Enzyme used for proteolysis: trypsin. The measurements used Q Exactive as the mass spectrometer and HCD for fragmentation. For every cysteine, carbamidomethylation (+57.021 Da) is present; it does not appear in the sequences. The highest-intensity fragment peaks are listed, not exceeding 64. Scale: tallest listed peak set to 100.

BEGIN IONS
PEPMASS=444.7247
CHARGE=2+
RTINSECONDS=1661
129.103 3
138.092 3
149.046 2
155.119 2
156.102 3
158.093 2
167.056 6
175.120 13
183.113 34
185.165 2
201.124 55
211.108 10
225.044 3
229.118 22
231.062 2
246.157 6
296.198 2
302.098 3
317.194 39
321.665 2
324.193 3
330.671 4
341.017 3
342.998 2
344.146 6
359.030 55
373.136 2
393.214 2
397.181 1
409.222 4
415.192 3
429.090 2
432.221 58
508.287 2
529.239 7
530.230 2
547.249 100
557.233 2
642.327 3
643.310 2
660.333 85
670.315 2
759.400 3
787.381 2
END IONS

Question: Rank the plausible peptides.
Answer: EVLDDAAR (0.99)

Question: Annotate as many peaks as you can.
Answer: 158.093 y1-NH3; 175.120 y1; 201.124 a2; 211.108 b2-H2O; 229.118 b2; 231.062 internal-DD; 246.157 y2; 302.098 internal-DDA; 317.194 y3; 321.665 y6-H2O^2; 324.193 b3-H2O; 330.671 y6^2; 344.146 internal-LDD; 373.136 internal-DDAA; 415.192 y4-NH3; 432.221 y4; 529.239 y5-H2O; 547.249 y5; 642.327 y6-H2O; 643.310 y6-NH3; 660.333 y6; 759.400 y7

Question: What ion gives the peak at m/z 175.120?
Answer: The ion at m/z 175.120 is y1, corresponding to the last residue (R), charge 1+.

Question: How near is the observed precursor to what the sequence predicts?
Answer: The error is 0.0 ppm relative to the theoretical m/z of 444.7247.